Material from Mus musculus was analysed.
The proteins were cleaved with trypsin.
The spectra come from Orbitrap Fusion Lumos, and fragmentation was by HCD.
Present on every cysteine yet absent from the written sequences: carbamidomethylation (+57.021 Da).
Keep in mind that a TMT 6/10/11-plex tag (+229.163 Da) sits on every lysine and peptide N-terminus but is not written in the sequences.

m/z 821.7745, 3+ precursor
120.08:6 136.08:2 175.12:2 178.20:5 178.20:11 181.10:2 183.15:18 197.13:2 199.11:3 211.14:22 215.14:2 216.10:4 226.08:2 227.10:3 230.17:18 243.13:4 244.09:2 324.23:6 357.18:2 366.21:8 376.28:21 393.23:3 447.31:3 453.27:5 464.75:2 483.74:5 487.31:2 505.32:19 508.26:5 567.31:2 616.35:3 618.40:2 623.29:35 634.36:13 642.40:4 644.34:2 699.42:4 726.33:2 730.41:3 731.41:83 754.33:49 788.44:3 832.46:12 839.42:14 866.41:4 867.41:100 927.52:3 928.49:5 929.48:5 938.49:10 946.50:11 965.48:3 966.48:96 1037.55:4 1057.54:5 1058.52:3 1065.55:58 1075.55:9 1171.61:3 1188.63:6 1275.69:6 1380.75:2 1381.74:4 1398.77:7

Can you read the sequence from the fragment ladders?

From precursor m/z 821.7745 and charge 3+, the neutral mass comes to 2462.302 Da.

y ions in order from the C-terminus, measured from water plus a proton (19.018):
y1 376.28: +357.26 = K(+229.16)
y2 505.32: +129.04 = E
y3 634.36: +129.04 = E
y4 731.41: +97.05 = P
y5 832.46: +101.05 = T
y6 946.50: +114.04 = N
y7 1075.55: +129.05 = E
y8 1188.63: +113.08 = L/I
y10 1398.77: +210.14 = a gap that could be L/I + P
Subtracting the last y ion from MH+: 1064.54 = an unread stretch

Series: b; read from: N-terminus; start: a proton (1.007):
b1 393.23: +392.22 = Y with the terminal +229.16
b2 508.26: +115.03 = D
b3 623.29: +115.03 = D
b4 754.33: +131.04 = M
b5 867.41: +113.08 = L/I
b6 966.48: +99.07 = V
b7 1065.55: +99.07 = V
b9 1275.69: +210.14 = a gap that could be L/I + P

Result: YDDMLVV<gap 210.14>LENTPEEK, incomplete where a mass is shown. Leu and Ile weigh the same, so both are written L.

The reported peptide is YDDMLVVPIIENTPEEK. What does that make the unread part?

210.14 = PI (calculated 210.137)
Total: 2462.302 Da calculated, 2462.302 Da from the precursor.

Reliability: 99%
Fragment ions:
- y1, 376.28
- y2, 505.32
- y3, 634.36
- y4, 731.41
- y4++, 366.21
- y5, 832.46
- y6, 946.50
- y7, 1075.55
- y8, 1188.63
- y10, 1398.77
- b1, 393.23
- b2, 508.26
- b3, 623.29
- b4, 754.33
- b5, 867.41
- b6, 966.48
- b7, 1065.55
- b9, 1275.69
- y2-H2O, 487.31
- y3-H2O, 616.35
- y6-H2O, 928.49
- y6-NH3, 929.48
- y6-H2O++, 464.75
- y7-H2O, 1057.54
- y7-NH3, 1058.52
- y8-NH3, 1171.61
- y10-H2O, 1380.75
- y10-NH3, 1381.74
- a4, 726.33
- a5, 839.42
- a6, 938.49
- a7, 1037.55
- internal-TP-H2O, 181.10
- internal-PI-CO, 183.15
- internal-VP, 197.13
- internal-TP, 199.11
- internal-PI, 211.14
- internal-IE-CO, 215.14
- internal-NT, 216.10
- internal-EN-H2O, 226.08
- internal-PE, 227.10
- internal-IE, 243.13
- internal-EN, 244.09
- internal-PII, 324.23
- internal-IEN, 357.18
- internal-PIIE, 453.27
- internal-PIIEN, 567.31
- imm Y, 136.08
- cleaved tag, 230.17